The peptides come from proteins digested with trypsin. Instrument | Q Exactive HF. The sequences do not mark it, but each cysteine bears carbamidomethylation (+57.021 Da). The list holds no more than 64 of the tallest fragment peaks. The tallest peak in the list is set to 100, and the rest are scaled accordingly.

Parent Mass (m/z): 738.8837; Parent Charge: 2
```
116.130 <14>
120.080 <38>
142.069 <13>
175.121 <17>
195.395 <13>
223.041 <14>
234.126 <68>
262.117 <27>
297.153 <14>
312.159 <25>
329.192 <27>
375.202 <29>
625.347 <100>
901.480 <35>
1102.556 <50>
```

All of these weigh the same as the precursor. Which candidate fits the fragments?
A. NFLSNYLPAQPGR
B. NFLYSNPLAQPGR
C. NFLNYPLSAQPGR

Option A, NFLSNYLPAQPGR. How many b and y ions does each candidate match? 7 for A, 5 for B and 5 for C.

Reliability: 0.99
Peak annotations:
120.08  imm. F
175.12  y1
234.13  a2
262.12  b2
297.15  PAQ internal
329.19  y3
375.20  b3
625.35  y6
901.48  y8
1102.56  y10